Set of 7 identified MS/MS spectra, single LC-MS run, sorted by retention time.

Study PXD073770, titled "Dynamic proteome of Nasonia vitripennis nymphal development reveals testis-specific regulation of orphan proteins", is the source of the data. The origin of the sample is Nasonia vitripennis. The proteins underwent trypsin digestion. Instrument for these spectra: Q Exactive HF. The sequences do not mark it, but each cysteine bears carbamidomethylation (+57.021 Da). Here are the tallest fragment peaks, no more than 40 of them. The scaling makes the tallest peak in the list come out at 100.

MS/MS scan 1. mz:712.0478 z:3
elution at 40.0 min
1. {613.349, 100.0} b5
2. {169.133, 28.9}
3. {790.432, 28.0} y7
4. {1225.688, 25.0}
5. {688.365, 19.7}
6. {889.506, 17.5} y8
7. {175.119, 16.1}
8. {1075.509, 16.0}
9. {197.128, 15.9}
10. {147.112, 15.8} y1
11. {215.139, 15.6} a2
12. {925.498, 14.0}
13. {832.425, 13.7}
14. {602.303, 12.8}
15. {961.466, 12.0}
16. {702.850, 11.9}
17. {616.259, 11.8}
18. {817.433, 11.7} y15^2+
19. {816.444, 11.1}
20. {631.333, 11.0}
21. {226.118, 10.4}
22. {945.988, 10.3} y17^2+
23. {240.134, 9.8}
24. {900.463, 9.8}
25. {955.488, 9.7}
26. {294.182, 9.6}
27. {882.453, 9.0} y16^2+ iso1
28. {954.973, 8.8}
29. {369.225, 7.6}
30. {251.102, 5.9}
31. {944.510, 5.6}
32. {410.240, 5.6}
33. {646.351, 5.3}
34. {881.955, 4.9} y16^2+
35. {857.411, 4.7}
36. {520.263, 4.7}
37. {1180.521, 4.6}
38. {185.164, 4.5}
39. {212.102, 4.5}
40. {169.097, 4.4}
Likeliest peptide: IEKEIQDSTSLVGEKESLK selected as M+1
ID confidence: fairly high
Mods: none
Intensity explained: 39%
Bonds covered: 7 of 18
From protein: ubiquitinyl hydrolase 1 (100118027, A0A7M7G4C3)

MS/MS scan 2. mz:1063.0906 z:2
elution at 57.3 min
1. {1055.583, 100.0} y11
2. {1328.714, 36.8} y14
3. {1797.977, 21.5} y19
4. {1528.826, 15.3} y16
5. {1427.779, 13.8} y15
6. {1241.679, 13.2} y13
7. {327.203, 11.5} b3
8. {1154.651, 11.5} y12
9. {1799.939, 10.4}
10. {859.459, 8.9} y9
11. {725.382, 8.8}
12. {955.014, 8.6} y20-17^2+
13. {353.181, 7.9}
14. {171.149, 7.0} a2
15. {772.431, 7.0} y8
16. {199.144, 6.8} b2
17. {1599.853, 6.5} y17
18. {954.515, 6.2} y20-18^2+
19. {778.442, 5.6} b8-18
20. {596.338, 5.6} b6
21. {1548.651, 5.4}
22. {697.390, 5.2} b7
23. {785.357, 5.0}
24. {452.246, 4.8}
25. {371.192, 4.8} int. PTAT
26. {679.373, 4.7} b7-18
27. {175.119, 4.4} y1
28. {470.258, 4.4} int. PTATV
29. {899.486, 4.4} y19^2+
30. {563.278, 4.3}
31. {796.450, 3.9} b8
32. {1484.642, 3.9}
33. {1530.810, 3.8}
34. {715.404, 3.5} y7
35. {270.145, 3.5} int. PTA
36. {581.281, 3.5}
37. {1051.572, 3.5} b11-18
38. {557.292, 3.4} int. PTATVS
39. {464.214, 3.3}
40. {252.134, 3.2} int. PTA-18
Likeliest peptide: VVQPTATVSSVPVSGPTTGIAR selected as M+1
ID confidence: high
Mods: none
Intensity explained: 85%
Bonds covered: 13 of 21
From protein: Cortactin-binding protein-2 N-terminal domain-containing protein (100119437, A0A7M7G882)

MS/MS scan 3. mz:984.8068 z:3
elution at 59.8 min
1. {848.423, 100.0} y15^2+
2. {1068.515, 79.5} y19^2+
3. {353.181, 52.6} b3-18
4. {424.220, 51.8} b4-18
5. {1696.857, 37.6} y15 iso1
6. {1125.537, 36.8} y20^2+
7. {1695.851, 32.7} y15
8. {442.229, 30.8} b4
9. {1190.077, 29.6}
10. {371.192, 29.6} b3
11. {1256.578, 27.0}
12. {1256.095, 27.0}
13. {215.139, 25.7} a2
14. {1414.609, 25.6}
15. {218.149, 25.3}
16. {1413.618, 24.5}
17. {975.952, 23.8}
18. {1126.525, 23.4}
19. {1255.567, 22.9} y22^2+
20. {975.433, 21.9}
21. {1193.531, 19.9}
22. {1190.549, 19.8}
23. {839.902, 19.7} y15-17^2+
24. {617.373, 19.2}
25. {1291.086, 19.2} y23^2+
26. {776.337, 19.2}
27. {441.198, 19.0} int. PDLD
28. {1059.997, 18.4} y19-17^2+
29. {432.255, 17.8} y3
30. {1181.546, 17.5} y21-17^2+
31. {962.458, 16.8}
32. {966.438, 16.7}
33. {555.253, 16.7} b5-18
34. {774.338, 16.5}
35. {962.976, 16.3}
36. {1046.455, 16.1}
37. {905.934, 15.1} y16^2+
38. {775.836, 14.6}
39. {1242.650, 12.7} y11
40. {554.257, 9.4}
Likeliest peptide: EIQAMENPDLDPNNQSNGPNILDKER selected as M+1
ID confidence: fairly high
Mods: none
Intensity explained: 61%
Bonds covered: 8 of 25

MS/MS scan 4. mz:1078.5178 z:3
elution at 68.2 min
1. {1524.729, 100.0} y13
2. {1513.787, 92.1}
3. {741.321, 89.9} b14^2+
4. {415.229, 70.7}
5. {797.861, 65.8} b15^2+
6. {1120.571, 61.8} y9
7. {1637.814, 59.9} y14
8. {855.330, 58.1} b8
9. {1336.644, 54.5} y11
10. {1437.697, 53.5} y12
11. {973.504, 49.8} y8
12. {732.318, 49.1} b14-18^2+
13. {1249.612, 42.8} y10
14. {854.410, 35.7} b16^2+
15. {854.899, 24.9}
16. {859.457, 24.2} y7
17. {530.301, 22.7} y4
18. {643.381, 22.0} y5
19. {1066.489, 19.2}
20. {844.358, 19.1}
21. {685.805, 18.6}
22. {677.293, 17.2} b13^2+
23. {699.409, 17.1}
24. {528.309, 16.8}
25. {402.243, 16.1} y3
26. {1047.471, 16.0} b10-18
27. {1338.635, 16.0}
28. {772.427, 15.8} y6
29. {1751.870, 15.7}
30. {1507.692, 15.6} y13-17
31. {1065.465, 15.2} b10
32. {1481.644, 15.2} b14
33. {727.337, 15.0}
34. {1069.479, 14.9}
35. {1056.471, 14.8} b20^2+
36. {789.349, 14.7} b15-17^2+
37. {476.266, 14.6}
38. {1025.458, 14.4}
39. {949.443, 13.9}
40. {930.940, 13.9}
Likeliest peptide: YGSHDSHAPLSNSQILSTSEFNSELQNIR selected as M+2
ID confidence: high
Mods: none
Intensity explained: 70%
Bonds covered: 16 of 28
From protein: Uncharacterized protein (A0A7M6UDT2)

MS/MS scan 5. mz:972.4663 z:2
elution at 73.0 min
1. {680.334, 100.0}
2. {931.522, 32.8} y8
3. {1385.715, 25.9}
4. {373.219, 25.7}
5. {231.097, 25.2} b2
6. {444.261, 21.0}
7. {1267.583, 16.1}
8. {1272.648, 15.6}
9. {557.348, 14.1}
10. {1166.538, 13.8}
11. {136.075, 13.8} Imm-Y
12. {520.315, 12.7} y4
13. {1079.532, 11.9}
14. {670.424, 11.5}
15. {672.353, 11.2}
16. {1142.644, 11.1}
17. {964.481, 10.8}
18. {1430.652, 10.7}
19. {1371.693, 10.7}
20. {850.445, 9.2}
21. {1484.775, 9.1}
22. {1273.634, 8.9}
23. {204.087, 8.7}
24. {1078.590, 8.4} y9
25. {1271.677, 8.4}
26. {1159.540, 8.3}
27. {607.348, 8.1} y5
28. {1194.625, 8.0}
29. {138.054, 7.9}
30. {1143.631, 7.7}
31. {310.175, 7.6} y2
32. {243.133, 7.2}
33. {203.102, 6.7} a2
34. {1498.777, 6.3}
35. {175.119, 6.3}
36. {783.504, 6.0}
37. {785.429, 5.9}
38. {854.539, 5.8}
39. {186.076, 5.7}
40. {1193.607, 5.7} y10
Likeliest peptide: TEIEEM(+15.99)DFPLNSPIYK selected as M+2
ID confidence: fairly high
Mods: oxidation on M6
Intensity explained: 22%
Bonds covered: 7 of 15

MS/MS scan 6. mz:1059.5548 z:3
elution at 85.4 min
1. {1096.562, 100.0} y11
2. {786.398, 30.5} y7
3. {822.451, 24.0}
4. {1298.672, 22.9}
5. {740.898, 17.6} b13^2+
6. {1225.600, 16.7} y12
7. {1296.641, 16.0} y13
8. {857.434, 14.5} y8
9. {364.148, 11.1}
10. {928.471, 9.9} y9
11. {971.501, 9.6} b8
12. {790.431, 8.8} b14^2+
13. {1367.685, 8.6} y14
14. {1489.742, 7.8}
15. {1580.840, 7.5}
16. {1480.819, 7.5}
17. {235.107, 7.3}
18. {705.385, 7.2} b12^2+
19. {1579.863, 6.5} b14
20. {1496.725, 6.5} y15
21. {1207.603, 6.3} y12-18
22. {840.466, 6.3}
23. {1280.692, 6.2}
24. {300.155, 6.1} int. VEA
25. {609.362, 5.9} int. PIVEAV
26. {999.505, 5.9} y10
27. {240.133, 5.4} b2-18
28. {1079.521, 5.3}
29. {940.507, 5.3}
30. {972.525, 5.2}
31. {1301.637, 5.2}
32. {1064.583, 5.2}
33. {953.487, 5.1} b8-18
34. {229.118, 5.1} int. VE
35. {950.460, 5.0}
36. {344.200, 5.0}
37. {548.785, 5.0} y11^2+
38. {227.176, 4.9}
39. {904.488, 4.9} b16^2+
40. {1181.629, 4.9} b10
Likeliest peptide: EKLQEITEPIVEAVVEAAEPAAAPEENAVK selected as M+2
ID confidence: high
Mods: none
Intensity explained: 68%
Bonds covered: 14 of 29
From protein: Lipocalin/cytosolic fatty-acid binding domain-containing protein (A0A7M7Q0M4)

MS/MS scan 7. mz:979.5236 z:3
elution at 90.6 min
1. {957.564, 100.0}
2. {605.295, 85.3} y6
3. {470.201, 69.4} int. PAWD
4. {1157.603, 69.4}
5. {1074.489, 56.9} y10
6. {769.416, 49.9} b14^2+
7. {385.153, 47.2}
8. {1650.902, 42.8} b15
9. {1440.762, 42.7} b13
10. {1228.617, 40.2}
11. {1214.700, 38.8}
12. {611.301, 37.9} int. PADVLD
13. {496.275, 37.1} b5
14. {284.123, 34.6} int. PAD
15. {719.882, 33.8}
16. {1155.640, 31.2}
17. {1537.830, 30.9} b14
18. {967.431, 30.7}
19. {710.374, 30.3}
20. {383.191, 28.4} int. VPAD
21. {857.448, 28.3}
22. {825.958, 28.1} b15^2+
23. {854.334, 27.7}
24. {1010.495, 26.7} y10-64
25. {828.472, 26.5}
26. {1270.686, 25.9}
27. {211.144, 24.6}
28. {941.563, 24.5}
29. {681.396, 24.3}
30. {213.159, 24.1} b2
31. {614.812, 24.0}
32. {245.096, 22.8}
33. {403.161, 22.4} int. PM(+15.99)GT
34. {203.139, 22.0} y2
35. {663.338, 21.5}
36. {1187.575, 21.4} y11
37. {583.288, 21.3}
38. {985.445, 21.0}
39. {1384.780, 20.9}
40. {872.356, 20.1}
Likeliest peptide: LVPADVLDVFKQDPIVLPAWDPM(+15.99)GTLA
ID confidence: fairly high
Mods: oxidation on M23
Intensity explained: 47%
Bonds covered: 9 of 26
From protein: Bleomycin hydrolase (100117484, A0A7M7H9Q7)